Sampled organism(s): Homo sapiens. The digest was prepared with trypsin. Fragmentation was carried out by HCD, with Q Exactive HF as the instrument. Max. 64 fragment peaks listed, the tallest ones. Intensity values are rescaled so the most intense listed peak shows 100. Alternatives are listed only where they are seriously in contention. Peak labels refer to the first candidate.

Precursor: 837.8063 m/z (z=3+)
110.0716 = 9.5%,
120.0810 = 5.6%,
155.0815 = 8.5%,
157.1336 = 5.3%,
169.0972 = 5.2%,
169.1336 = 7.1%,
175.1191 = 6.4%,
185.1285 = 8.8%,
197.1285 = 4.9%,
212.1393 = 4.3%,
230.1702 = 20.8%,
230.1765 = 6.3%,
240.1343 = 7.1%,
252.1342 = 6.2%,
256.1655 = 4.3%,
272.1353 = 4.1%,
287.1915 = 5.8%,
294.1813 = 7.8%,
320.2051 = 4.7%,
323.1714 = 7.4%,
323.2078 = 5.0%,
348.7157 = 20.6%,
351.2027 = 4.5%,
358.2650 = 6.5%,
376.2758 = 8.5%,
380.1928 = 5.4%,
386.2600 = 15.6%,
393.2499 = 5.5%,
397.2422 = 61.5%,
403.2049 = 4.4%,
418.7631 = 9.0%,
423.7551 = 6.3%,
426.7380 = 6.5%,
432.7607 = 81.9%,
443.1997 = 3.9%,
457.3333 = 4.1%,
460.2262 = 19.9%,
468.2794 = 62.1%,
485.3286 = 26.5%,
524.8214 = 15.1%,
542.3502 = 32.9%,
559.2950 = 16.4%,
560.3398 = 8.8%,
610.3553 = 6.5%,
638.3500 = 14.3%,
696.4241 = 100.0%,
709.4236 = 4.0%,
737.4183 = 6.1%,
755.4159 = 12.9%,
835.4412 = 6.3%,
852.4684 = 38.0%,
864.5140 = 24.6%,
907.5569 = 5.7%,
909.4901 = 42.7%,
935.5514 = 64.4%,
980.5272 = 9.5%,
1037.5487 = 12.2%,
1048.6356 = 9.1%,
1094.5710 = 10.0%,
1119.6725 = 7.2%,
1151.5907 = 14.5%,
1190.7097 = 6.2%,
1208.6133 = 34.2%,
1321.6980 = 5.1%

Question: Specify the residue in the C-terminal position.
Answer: That is arginine (R).

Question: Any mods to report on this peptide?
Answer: Yes, the peptide bears a TMT 6/10/11-plex tag on the N-terminus.

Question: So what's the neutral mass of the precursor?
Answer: 2510.397 Da, found by subtracting 1.00728 from the m/z and multiplying the difference by 3.

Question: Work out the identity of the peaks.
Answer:
175.1191: y1
403.2049: y5
460.2262: y6
559.2950: y7
755.4159: y9
852.4684: y10
426.7380: y10++
909.4901: y11
980.5272: y12
1037.5487: y13
1094.5710: y14
1151.5907: y15
1208.6133: y16
1321.6980: y17
287.1915: b1
386.2600: b2
485.3286: b3
542.3502: b4
696.4241: b6
864.5140: b8
935.5514: b9
1048.6356: b10
1119.6725: b11
1190.7097: b12
272.1353: y3-NH3
443.1997: y6-NH3
835.4412: y10-NH3
358.2650: a2
457.3333: a3
907.5569: a9
155.0815: int(GP)
157.1336: int(AI-CO)
169.0972: int(PA)
169.1336: int(PV-CO)
185.1285: int(AI)
197.1285: int(PV)
240.1343: int(PAA)
252.1342: int(PGP)
256.1655: int(VVG)
294.1813: int(PPV)
323.1714: int(PGPA)
351.2027: int(GPPV)
393.2499: int(PPVV)
230.1702: tag ion

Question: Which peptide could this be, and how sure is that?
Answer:
1. [+229.1629]-GVVGPGPAAIAALGGGGAGPPVVGGGGGR (confidence 99%)

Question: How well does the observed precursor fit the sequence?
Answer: The calculated m/z comes out at 837.8046, for an error of +2.0 ppm.

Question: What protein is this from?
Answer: Oxysterol-binding protein 1 (OSBP, P22059), residues 8 to 36.